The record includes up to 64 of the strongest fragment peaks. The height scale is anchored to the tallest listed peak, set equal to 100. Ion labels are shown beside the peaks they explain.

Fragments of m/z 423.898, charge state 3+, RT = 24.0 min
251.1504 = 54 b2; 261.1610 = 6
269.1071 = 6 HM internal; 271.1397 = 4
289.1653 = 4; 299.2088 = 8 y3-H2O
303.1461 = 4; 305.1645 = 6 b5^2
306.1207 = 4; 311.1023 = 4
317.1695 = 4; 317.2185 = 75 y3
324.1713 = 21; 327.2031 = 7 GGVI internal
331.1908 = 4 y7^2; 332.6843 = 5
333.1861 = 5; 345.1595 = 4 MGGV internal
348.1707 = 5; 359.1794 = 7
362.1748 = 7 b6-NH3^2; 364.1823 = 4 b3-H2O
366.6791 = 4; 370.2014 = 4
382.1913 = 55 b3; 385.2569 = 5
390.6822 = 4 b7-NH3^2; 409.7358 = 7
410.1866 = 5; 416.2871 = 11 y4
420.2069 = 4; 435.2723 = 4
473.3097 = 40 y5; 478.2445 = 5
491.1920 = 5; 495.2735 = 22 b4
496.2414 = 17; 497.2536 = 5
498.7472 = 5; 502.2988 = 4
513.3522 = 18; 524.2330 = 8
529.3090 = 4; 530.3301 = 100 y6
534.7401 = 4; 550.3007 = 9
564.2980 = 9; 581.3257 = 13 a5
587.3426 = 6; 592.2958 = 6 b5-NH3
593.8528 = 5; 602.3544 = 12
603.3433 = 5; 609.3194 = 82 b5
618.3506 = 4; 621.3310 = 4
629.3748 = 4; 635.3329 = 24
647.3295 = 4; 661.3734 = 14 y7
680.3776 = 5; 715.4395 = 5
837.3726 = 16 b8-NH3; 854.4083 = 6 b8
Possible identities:
1. LHMLNMGGVIGK (0.99)
Modifications: none | Calculated monoisotopic mass: 1268.6733 Da | Backbone bonds with an ion: 8 of 11 | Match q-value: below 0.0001 | From protein: DUF1611 domain-containing protein (MXAN_5109, Q1D260) | Protein positions: 92-103 | Taxon: Myxococcus xanthus | Neutral mass: 1268.672 Da | Residues whose order the peaks leave open: L1-H2, I10-K12

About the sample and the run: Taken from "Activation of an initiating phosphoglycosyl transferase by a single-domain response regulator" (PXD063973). The sample under study is from Myxococcus xanthus DK 1622. The sample: strain: DK1622 background; material: cells. The protein sample was treated with trypsin for digestion. Acquisition: HCD on Orbitrap Exploris 480.